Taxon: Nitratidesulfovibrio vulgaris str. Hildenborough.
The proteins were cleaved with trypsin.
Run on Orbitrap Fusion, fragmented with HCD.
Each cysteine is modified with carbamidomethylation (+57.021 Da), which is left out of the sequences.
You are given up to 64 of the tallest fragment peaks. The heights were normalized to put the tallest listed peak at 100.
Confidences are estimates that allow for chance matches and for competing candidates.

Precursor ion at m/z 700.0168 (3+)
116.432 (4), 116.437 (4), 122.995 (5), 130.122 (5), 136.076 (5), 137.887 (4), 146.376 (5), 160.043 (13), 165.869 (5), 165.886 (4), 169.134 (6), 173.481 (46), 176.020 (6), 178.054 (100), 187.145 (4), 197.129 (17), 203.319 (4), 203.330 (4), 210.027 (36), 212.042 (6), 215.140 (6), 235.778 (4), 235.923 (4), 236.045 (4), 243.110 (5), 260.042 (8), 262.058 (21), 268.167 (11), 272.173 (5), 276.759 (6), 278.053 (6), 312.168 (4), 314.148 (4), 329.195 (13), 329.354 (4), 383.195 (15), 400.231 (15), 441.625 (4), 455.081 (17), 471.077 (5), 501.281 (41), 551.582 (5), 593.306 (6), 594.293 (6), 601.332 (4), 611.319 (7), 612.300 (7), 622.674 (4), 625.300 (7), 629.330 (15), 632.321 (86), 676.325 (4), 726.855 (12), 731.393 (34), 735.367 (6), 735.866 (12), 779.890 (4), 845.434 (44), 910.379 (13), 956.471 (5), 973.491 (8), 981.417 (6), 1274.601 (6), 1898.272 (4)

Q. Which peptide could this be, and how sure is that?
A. LTTNAGAPVADNQNVMTAGPR, 99%

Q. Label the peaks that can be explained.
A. 272.173 y(2), 329.195 y(3), 400.231 y(4), 501.281 y(5), 632.321 y(6), 731.393 y(7), 845.434 y(8), 973.491 y(9), 735.367 y(14)++, 215.140 b(2), 629.330 b(7), 312.168 y(3)-NH3, 956.471 y(9)-NH3, 726.855 y(14)-NH3++, 197.129 b(2)-H2O, 611.319 b(7)-H2O, 612.300 b(7)-NH3, 187.145 a(2), 601.332 a(7), 243.110 int(NQ), 268.167 int(APV), 314.148 int(NAGA), 383.195 int(PVAD), 625.300 int(PVADNQ)

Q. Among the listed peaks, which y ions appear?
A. y2, y3, y4, y5, y6, y7, y8, y9 and y14.